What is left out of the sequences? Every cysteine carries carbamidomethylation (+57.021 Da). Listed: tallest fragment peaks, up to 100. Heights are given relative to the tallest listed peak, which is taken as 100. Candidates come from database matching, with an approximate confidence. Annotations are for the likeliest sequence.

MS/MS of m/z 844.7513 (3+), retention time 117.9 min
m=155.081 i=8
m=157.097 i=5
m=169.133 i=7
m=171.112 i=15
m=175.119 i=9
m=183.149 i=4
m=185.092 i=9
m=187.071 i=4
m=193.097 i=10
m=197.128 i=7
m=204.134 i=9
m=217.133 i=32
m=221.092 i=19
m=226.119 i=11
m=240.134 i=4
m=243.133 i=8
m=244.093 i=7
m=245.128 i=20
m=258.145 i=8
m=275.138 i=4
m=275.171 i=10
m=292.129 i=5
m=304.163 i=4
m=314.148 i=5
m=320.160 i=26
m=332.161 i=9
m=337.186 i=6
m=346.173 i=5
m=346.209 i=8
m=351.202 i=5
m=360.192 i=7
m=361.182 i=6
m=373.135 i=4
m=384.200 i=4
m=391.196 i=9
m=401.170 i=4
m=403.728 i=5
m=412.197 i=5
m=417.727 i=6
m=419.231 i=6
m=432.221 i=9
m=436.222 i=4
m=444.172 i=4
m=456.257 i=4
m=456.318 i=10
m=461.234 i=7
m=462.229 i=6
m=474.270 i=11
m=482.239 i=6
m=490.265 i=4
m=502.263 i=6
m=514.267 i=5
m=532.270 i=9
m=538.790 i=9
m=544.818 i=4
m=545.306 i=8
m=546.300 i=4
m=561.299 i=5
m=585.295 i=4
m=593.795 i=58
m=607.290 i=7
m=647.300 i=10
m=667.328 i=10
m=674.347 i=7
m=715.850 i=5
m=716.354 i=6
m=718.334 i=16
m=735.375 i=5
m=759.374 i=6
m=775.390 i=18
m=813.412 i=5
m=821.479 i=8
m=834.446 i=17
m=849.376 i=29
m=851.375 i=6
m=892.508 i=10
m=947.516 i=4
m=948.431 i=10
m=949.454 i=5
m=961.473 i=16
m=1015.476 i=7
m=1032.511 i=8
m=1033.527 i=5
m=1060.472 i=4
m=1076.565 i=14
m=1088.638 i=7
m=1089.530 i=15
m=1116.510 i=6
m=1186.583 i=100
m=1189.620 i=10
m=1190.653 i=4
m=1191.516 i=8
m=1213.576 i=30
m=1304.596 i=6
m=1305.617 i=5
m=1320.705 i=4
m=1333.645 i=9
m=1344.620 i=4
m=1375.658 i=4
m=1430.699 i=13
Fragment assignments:
  204.134 y2
  275.171 y3
  346.209 y4
  461.234 y5
  532.270 y6
  647.300 y7
  718.334 y8
  849.376 y9
  948.431 y10
  1191.516 y12
  1304.596 y13
  1375.658 y14
  221.092 b2
  320.160 b3
  419.231 b4
  490.265 b5
  561.299 b6
  258.145 y3-17
  514.267 y6-18
  949.454 y20-17^2
  193.097 a2
  373.135 int ADAD
Candidates, best first: {"GYVVAAGSANGPLALDQVMADADAAGK": 0.99}
PTMs: none | Monoisotopic mass: 2531.2326 Da | Error: -0.2 ppm | Cleavages seen: 17 of 26 | Protein match: Sarcosine oxidase, alpha subunit family (SPO2345, Q5LQY7) | Organism: Ruegeria pomeroyi | Neutral mass: 2531.232 Da

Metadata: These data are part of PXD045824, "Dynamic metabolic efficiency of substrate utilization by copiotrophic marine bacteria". Species in the dataset: Alteromonas macleodii and Ruegeria pomeroyi DSS-3. Sample details: strain: DSS-3; material: cells; medium: acetate. The peptides result from digestion with trypsin. For these measurements the instrument was Orbitrap Fusion.